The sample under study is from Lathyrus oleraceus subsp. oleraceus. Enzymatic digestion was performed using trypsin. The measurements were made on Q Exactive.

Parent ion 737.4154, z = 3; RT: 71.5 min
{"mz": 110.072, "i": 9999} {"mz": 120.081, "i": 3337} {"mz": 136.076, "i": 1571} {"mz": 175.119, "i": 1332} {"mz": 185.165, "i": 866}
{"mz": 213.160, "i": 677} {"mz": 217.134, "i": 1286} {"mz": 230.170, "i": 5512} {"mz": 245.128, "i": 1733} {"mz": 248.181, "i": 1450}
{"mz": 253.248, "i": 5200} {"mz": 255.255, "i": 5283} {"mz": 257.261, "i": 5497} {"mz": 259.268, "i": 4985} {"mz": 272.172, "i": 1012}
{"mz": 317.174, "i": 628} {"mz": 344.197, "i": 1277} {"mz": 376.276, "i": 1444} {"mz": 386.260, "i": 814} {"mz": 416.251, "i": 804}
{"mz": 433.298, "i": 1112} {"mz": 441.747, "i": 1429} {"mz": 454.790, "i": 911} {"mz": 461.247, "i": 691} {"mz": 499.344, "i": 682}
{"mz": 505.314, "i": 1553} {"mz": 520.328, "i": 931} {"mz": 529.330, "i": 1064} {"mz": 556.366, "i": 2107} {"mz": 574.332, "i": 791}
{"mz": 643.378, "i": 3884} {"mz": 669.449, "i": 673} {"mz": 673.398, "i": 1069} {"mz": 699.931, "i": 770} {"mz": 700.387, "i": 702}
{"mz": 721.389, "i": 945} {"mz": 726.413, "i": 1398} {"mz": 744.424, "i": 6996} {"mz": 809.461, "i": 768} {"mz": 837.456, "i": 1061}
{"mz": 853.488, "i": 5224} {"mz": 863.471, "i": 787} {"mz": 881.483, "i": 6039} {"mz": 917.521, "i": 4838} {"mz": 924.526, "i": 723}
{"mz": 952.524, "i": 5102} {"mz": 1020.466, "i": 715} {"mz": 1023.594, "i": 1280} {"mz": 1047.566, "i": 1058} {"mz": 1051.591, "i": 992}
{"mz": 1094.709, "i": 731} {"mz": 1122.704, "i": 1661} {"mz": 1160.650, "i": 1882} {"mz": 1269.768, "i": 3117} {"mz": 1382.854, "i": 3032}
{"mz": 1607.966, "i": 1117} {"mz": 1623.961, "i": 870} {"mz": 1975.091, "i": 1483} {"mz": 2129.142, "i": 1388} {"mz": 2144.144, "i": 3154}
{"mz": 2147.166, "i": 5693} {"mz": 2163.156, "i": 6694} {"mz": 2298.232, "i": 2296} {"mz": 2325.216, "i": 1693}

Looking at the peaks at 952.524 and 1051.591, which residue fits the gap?
Spacing 99.067 -> valine (V), residue mass 99.068.

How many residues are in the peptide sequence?
Length: 17 residues.

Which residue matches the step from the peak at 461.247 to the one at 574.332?
A difference of 113.085 is observed; it matches leucine or isoleucine (L/I), residue mass 113.084.

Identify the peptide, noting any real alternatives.
[TMT6plex]-WLNTHAVIEPFVIATNR
Probability correct: 99%
Other contenders: none

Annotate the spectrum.
110.072 imm H, 120.081 imm F, 175.119 y1, 230.170 whole tag, 344.197 int(PFV), 416.251 b1, 461.247 y4, 529.330 b2, 574.332 y5, 643.378 b3, 673.398 y6, 726.413 b4-H2O, 744.424 b4, 853.488 a5, 863.471 b5-H2O, 881.483 b5, 917.521 y8, 924.526 a6, 952.524 b6, 1023.594 a7, 1051.591 b7